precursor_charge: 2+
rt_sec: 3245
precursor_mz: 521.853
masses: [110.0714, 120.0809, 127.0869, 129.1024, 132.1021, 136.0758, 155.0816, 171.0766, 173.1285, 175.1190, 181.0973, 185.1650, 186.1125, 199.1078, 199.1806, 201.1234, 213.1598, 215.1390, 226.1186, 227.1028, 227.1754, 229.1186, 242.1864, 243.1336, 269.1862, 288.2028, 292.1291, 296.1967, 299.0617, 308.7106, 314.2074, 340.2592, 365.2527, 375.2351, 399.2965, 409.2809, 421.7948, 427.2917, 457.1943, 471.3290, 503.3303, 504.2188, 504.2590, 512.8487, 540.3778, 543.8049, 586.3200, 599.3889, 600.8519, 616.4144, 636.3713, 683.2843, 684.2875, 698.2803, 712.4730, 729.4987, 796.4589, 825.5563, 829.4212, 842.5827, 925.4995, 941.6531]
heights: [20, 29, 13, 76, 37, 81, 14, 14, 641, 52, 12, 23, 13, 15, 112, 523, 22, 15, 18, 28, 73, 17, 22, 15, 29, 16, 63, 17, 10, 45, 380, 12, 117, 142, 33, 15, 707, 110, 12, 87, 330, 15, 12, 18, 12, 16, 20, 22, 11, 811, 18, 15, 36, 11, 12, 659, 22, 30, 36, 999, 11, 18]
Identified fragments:
  175.12 y1 +R
  288.20 y2 +L
  375.24 y3 +S
  503.33 y4 +K
  616.41 y5 +I
  308.71 y5++
  729.50 y6 +I
  365.25 y6++
  842.58 y7 +L
  421.79 y7++
  941.65 y8 +V
  471.33 y8++
  201.12 b2 +TV
  314.21 b3 +L
  427.29 b4 +I
  540.38 b5 +I
  599.39 y5-NH3
  712.47 y6-NH3
  825.56 y7-NH3
  296.20 b3-H2O
  409.28 b4-H2O
  173.13 a2
  399.30 a4
  512.85 parent-H2O++
  185.17 internal VL-CO
  199.18 internal LI-CO
  213.16 internal VL
  227.18 internal LI
  242.19 internal IK
  340.26 internal LII
Top hit: TVLIIKSLR (confidence 99%)
PTMs: none | Explained intensity: 89% | Backbone bonds with an ion: 8 of 8 | Stretches of unproven order: none

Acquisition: Derived from Homo sapiens. The experiment did not involve protease digestion of the sample. Instrument: Orbitrap Fusion Lumos (fragmentation by HCD).